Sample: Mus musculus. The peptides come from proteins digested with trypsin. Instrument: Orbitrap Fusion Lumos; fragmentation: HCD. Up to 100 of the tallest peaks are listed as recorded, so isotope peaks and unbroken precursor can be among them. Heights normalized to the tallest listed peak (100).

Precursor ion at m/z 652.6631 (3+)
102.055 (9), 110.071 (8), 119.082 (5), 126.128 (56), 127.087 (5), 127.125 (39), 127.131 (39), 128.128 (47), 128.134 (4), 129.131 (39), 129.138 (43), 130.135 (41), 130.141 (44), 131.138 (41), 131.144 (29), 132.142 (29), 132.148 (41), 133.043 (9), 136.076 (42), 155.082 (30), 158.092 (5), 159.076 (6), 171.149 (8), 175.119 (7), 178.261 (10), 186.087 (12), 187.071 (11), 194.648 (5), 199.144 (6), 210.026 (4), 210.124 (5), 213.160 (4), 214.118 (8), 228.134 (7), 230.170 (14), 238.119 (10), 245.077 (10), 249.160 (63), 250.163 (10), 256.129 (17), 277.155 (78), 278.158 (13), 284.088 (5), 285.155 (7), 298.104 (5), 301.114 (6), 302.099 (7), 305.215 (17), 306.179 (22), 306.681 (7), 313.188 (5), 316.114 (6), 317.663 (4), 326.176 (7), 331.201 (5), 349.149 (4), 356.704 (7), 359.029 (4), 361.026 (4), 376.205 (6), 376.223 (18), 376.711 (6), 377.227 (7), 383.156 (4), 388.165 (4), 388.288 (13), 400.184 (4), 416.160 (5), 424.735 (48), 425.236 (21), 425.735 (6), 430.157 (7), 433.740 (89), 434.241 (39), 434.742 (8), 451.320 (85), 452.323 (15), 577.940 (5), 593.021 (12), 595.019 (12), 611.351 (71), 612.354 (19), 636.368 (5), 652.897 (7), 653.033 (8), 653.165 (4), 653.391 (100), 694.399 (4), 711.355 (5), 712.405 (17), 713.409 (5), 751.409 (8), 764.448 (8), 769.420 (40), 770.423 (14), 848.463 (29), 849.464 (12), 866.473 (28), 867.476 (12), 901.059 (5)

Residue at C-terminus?
Lysine [K].

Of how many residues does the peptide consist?
Its length is 15 residues.

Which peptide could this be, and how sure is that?
YLVVNADEGEPGTC[Carbamidomethyl]K[TMTpro], 0.99

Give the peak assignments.
102.055 (imm E) | 126.128 (tag reporter) | 127.087 (internal-PG-CO) | 127.125 (tag reporter) | 127.131 (tag reporter) | 128.128 (tag reporter) | 128.134 (tag reporter) | 129.131 (tag reporter) | 129.138 (tag reporter) | 130.135 (tag reporter) | 130.141 (tag reporter) | 131.138 (tag reporter) | 131.144 (tag reporter) | 132.142 (tag reporter) | 132.148 (tag reporter) | 133.043 (imm C(cam)) | 136.076 (imm Y) | 155.082 (internal-PG) | 158.092 (internal-NA-CO) | 159.076 (internal-GT) | 171.149 (internal-VV-CO) | 186.087 (internal-NA) | 187.071 (internal-AD) | 199.144 (internal-VV) | 213.160 (internal-LV) | 214.118 (internal-VN) | 238.119 (internal-PGT-H2O) | 245.077 (internal-DE) | 249.160 (a2) | 250.163 (a2 13C) | 256.129 (internal-PGT) | 277.155 (b2) | 278.158 (b2 13C) | 284.088 (internal-DEG-H2O) | 285.155 (internal-VNA) | 298.104 (internal-ADE-H2O) | 301.114 (internal-NAD) | 302.099 (internal-DEG) | 305.215 (tag ion) | 306.179 (y2^2) | 306.681 (y2^2 13C) | 313.188 (internal-VVN) | 316.114 (internal-ADE) | 356.704 (y3^2) | 376.205 (y4-H2O^2) | 376.223 (b3) | 377.227 (b3 13C) | 400.184 (internal-VNAD) | 416.160 (internal-PGTC[Carbamidomethyl]) | 424.735 (y5-H2O^2) | 425.236 (y5-H2O^2 13C) | 425.735 (y5-H2O^2 13C2) | 430.157 (internal-NADE) | 433.740 (y5^2) | 434.241 (y5^2 13C) | 434.742 (y5^2 13C2) | 451.320 (y1) | 452.323 (y1 13C) | 611.351 (y2) | 612.354 (y2 13C) | 712.405 (y3) | 713.409 (y3 13C) | 751.409 (y4-H2O) | 769.420 (y4) | 770.423 (y4 13C) | 848.463 (y5-H2O) | 849.464 (y5-H2O 13C) | 866.473 (y5) | 867.476 (y5 13C)

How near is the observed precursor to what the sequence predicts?
Theory gives m/z 652.6616; the error is then +2.2 ppm.

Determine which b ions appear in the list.
b2 and b3.